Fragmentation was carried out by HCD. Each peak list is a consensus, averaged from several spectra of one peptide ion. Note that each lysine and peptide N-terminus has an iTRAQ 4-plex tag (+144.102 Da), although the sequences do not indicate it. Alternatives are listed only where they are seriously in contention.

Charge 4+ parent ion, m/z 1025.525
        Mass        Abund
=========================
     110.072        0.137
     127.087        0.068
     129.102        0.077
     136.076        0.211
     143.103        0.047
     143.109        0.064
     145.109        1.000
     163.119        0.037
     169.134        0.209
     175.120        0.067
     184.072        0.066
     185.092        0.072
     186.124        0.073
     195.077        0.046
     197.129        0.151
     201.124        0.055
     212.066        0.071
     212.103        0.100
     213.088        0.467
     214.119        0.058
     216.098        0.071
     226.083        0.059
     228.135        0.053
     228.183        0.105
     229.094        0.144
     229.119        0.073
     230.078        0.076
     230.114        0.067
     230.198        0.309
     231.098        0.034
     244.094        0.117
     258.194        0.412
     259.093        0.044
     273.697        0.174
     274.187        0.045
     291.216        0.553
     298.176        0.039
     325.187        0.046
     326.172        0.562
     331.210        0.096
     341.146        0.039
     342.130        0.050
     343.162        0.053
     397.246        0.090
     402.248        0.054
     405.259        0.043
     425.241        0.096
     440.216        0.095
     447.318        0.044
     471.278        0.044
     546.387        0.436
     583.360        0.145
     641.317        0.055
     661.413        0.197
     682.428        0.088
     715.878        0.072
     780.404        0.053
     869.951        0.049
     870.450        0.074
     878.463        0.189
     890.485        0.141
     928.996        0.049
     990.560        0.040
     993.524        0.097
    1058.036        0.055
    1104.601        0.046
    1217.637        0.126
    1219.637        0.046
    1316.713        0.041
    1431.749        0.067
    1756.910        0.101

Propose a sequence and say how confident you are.
IPDLVTDENEKTNVEETQPVENVNNVNDDVRK
Match probability: 0.99
Lower-ranked matches: -

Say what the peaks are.
whole tag 145.109, a1 230.198, b1 258.194, y3^2 273.697, y1-NH3 274.187, y1 291.216, internal QPV 325.187, internal PDL 326.172, y4^2 331.210, internal NVE 343.162, internal PDLV 425.241, internal PVEN 440.216, y2 447.318, y3 546.387, b4 583.360, internal PDLVTD 641.317, y4 661.413, b5 682.428, y11^2 715.878, y12^2 780.404, y14-NH3^2 869.951, y14-NH3^2 iso1 870.450, y14^2 878.463, y6 890.485, b14^2 928.996, b15^2 993.524, b16^2 1058.036, y9 1217.637, y10 1316.713

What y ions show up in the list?
y1, y2, y3, y4, y6, y9, y10, y11, y12 and y14.

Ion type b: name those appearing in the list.
b1, b4, b5, b14, b15 and b16.